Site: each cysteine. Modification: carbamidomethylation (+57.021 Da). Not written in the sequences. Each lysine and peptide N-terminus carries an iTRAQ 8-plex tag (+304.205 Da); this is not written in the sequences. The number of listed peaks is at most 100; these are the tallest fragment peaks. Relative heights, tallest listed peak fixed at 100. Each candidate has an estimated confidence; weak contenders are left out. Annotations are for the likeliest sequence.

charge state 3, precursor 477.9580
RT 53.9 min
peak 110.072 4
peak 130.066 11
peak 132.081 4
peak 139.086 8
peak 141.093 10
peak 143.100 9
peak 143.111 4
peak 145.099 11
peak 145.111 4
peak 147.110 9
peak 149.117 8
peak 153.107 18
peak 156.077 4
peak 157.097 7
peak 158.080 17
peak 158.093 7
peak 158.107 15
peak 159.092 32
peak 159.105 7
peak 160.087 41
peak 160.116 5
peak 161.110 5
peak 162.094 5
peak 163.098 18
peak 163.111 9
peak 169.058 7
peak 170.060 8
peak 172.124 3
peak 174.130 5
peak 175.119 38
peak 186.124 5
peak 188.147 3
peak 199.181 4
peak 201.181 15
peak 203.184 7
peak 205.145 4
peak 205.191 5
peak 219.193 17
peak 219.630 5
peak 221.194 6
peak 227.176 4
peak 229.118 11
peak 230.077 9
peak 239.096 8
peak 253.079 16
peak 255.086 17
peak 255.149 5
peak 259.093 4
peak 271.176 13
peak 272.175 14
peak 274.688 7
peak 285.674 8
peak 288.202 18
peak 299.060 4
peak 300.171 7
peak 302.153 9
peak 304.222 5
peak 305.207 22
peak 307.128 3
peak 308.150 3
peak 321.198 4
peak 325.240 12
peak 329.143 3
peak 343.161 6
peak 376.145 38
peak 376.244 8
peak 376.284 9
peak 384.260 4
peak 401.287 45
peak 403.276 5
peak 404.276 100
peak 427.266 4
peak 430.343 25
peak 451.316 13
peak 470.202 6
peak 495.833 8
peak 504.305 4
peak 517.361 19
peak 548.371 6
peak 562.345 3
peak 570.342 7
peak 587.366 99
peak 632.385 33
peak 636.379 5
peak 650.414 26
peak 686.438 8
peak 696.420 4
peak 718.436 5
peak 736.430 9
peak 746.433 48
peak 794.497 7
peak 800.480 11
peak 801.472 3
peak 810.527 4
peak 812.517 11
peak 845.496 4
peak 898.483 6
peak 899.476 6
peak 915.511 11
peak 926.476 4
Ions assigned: 175.119: y1 +R, 288.202: y2 +I, 401.287: y3 +L, 587.366: y4 +W, 686.438: y5 +V, 800.480: y6 +N, 915.511: y7 +D, 404.276: b1 +V, 517.361: b2 +I, 632.385: b3 +D, 746.433: b4 +N, 845.496: b5 +V, 158.093: y1-NH3, 271.176: y2-NH3, 384.260: y3-NH3, 570.342: y4-NH3, 285.674: y4-NH3 2+, 898.483: y7-NH3, 376.284: a1, 718.436: a4, 199.181: int(LI-CO), 227.176: int(LI), 229.118: int(ID), 230.077: int(DN), 272.175: int(WL-CO), 300.171: int(WL), 329.143: int(DNV), 343.161: int(IDN), 159.092: imm. W
Proposed peptide: VIDNVWLIR (99%)
Mods: only the fixed ones
Formula: C60[13C]7H110N17[15N]O16
Bond coverage: 8 of 8
Protein's organism: Penaeus vannamei

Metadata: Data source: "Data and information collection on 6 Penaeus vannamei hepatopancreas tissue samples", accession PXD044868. The sample analysed here came from Penaeus vannamei. Experimental condition: material: hepatopancreas; treatment: white spot syndrome virus infection; time: 12 h post infection. Protease: trypsin. Spectrometer: Q Exactive HF.